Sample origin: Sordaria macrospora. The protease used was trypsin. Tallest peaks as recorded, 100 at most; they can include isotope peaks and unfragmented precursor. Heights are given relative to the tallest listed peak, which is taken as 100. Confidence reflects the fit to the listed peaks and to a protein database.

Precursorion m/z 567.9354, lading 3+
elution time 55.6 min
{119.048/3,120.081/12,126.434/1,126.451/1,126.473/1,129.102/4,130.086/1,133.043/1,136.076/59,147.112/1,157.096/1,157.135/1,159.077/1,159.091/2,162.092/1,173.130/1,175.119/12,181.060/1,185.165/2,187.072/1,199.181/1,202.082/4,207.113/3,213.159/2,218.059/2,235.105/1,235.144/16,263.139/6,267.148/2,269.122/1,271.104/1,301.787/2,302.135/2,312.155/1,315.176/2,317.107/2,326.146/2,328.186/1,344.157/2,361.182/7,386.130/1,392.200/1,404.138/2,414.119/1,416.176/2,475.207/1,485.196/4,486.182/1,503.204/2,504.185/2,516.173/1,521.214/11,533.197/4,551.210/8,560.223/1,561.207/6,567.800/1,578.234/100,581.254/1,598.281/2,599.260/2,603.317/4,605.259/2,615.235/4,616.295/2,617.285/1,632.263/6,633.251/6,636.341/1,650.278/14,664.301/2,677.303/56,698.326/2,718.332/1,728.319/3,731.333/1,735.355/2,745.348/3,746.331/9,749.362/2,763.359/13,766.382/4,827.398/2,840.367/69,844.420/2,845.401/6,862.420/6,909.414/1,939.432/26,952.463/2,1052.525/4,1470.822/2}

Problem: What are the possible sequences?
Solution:
  FSNSDVIVYVGC(+57.02)GER (confidence 0.99)

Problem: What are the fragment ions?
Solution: 175.12 is y1; 361.18 is y3; 521.21 is y4; 578.23 is y5; 677.30 is y6; 840.37 is y7; 939.43 is y8; 1052.53 is y9; 235.11 is b2; 551.21 is b5; 650.28 is b6; 763.36 is b7; 344.16 is y3-NH3; 503.20 is y4-H2O; 504.19 is y4-NH3; 560.22 is y5-H2O; 561.21 is y5-NH3; 533.20 is b5-H2O; 632.26 is b6-H2O; 633.25 is b6-NH3; 745.35 is b7-H2O; 746.33 is b7-NH3; 844.42 is b8-H2O; 845.40 is b8-NH3; 207.11 is a2; 129.10 is int(VG-CO); 157.10 is int(VG); 159.08 is int(GE-CO); 185.17 is int(VI-CO); 187.07 is int(GE); 202.08 is int(SN); 213.16 is int(VI); 218.06 is int(GC(+57.02)); 235.14 is int(VY-CO); 263.14 is int(VY); 302.14 is int(SDV); 317.11 is int(NSD); 328.19 is int(DVI); 404.14 is int(SNSD); 416.18 is int(NSDV); 120.08 is F immonium; 133.04 is C(cam) immonium; 136.08 is Y immonium

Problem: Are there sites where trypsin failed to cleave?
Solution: Count: 0.

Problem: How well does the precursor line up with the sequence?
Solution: Against the calculated m/z of 567.9349, the error is +0.9 ppm.